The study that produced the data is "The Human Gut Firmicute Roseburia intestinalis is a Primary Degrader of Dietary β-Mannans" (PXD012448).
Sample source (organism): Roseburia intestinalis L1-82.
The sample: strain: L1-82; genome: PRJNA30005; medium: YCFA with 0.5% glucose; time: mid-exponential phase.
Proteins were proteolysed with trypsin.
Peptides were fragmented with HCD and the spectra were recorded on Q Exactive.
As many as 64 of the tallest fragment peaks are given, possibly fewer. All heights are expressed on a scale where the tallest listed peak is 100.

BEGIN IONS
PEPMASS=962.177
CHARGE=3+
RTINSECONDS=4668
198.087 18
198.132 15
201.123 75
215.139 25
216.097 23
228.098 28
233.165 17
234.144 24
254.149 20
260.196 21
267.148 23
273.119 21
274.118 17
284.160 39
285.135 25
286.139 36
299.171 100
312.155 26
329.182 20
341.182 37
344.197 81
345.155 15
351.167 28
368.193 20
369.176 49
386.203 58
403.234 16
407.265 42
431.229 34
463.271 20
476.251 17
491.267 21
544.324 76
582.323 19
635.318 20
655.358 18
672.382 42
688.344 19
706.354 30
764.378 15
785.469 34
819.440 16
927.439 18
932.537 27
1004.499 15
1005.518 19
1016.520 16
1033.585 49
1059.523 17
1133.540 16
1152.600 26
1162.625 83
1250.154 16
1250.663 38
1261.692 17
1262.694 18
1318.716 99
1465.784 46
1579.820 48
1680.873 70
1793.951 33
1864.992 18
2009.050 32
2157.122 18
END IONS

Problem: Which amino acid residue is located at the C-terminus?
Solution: K = lysine.

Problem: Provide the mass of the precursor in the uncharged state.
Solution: Multiplying (m/z − 1.00728) by 3 gives a neutral mass of 2883.509 Da.

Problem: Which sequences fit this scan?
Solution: GQLSPVFFGSALTNFGVETFLQHFLK 0.98

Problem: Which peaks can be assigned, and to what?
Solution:
260.196: y2+
407.265: y3+
544.324: y4+
672.382: y5+
785.469: y6+
932.537: y7+
1033.585: y8+
1162.625: y9+
1261.692: y10+
1318.716: y11+
1465.784: y12+
1579.820: y13+
1680.873: y14+
1793.951: y15+
1864.992: y16+
2009.050: y18+
1250.154: y22++
299.171: b3+
386.203: b4+
582.323: b6+
655.358: y5-NH3+
368.193: b4-H2O+
369.176: b4-NH3+
198.087: int(TN-H2O)
201.123: int(LS)
215.139: int(LT)
216.097: int(TN)
284.160: int(SPV)
285.135: int(HF)
286.139: int(GVE)
329.182: int(QLS)
344.197: int(PVF)
431.229: int(SPVF)
476.251: int(LTNF)
491.267: int(PVFF)
635.318: int(PVFFGS)
1250.663: y22++ isotope
1262.694: y10+ isotope

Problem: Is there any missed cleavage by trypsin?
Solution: None were missed.

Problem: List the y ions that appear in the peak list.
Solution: y2, y3, y4, y5, y6, y7, y8, y9, y10, y11, y12, y13, y14, y15, y16, y18 and y22.

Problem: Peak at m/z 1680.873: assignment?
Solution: The signal at m/z 1680.873 is annotated y14+: the last 14 residues (TNFGVETFLQHFLK), charge 1+.